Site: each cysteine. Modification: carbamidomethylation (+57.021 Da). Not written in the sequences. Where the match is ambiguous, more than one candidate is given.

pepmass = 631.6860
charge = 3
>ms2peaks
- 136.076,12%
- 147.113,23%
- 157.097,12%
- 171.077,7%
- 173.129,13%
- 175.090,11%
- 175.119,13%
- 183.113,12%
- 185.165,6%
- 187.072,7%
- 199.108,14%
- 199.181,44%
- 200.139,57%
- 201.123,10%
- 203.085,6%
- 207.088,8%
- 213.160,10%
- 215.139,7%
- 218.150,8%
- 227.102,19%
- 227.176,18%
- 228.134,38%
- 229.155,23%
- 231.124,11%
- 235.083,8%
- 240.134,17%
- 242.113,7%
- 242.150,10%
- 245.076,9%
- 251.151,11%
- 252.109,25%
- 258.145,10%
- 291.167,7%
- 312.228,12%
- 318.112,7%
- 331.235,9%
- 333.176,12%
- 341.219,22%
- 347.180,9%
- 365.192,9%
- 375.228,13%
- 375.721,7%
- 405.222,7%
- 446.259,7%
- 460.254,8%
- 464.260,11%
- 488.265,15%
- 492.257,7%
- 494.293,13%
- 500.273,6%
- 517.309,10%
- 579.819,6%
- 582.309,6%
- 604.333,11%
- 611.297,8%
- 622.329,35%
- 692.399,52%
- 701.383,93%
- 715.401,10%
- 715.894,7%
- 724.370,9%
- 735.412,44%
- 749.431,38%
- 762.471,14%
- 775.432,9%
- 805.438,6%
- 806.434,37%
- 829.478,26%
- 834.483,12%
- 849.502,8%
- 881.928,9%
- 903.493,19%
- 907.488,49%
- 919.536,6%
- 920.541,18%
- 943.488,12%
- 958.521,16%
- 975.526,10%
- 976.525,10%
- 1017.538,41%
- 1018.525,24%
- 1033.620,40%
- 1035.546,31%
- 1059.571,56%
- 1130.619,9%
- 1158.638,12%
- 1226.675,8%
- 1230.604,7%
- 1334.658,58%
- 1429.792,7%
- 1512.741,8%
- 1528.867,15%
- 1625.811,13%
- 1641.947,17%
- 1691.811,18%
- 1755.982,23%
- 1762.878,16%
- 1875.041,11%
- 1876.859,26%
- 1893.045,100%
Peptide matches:
* HNLVTGLVTEKPSALGEK: 99%
Modifications: none; Error: -0.3 ppm; Source protein: VWFA domain-containing protein (NEMVEDRAFT_v1g207953, A7S7E3)
Peak annotations: y1 147.113, b2-17 235.083, int. ALG 242.150, b2 252.109, y2-18 258.145, y3 333.176, b3-18 347.180, b3 365.192, y4 446.259, b4 464.260, y5-17 500.273, y11^2 579.819, y6 604.333, b6 622.329, y7 701.383, y14^2 715.401, b14-17^2 715.894, b7 735.412, y8 829.478, b8 834.483, y9 958.521, y10 1059.571, y11 1158.638, y14 1429.792, y15 1528.867, y16 1641.947, y17 1755.982, parent 1893.045

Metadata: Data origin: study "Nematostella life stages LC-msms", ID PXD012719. Sample source (organism): Nematostella vectensis. Enzyme: trypsin. Measured on Q Exactive. Processing: isotope clusters collapsed and converted to charge 1; other peaks left as measured.